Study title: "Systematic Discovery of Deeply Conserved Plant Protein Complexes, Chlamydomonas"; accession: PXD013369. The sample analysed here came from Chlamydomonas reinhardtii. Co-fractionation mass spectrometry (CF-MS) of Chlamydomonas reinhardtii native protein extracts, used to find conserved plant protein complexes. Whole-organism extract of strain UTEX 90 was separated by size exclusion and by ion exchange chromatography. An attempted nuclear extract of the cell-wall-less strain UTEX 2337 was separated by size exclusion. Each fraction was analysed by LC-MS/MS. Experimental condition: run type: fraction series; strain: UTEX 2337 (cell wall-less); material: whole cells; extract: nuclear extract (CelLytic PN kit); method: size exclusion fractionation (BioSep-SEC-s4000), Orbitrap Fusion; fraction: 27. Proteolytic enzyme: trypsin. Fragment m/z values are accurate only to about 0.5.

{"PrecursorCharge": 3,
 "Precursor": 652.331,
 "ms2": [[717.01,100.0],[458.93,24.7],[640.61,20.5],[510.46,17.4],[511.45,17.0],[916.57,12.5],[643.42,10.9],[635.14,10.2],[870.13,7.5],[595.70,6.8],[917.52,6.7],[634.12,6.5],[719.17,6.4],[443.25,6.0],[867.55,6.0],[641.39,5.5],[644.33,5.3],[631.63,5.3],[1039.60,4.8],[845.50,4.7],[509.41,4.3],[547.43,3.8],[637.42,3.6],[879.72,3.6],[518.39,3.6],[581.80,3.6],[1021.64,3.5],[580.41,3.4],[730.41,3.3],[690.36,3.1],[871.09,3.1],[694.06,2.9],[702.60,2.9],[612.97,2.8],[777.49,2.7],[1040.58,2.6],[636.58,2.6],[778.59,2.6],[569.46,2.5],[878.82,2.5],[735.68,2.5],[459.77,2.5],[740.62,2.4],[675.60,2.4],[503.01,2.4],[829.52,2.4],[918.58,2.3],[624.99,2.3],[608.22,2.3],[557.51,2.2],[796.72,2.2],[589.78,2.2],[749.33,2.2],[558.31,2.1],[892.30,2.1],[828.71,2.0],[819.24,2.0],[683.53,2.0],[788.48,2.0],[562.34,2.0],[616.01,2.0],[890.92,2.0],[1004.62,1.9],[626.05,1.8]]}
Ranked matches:
#1 VVVEAANGPTTPEGDMVLR (0.90)
Elemental formula: C83H139N23O29S
Calculated mass: 1953.9830 Da
Share of listed intensity explained: 16%
Residues whose order the peaks leave open: V1-A6, G8-T11, P12-E13, G14-D15, M16-R19
Matched peaks: {"458.93": "y8++", "518.39": "y4", "569.46": "b6", "683.53": "b7", "690.36": "y6", "916.57": "y8", "917.52": "y8 iso1", "1039.60": "b11", "1040.58": "b11 iso1"}